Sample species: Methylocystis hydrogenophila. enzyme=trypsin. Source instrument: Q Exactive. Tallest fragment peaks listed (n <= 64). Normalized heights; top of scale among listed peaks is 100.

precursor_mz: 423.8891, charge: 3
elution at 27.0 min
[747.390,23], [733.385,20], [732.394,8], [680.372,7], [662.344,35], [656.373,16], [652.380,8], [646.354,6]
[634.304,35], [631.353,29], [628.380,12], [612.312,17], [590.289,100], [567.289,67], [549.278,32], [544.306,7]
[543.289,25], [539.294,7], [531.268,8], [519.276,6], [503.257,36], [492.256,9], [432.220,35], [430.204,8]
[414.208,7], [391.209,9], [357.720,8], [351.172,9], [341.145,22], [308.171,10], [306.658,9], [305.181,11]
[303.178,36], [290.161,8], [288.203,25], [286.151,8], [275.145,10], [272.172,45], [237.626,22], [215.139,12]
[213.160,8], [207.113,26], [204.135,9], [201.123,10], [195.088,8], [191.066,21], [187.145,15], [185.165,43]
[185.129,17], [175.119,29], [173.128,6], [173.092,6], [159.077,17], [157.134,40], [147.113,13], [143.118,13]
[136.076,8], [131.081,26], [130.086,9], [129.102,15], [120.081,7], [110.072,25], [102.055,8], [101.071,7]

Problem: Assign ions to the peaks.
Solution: y5 = 590.289, b6 = 567.289, y2 = 303.178, y4 = 503.257, y3 = 432.220, b6-H2O = 549.278, y1 = 175.119, imm(H) = 110.072, b3 = 308.171, b6-H2O²⁺ = 275.145, b4-H2O = 391.209, b5-H2O = 492.256, b2 = 195.088, a7 = 652.380, b3-H2O = 290.161, imm(E) = 102.055, y2-NH3 = 286.151, a6 = 539.294, b7 = 680.372, y3-H2O = 414.208, imm(Q) = 101.071

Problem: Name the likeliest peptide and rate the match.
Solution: HGLTTGISAEQR 0.99

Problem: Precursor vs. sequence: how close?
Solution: The theoretical value, m/z 423.8897, yields a relative error of -1.4 ppm.

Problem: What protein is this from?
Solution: 3,4-dihydroxy-2-butanone 4-phosphate synthase (ribA, A0A9W6GWE8, Methylocystis echinoides), residues 92 to 103; number of other genes with the same peptide: 1.

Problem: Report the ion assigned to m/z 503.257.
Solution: Ion y4 is the peak at m/z 503.257: the last 4 residues (AEQR), charge 1+.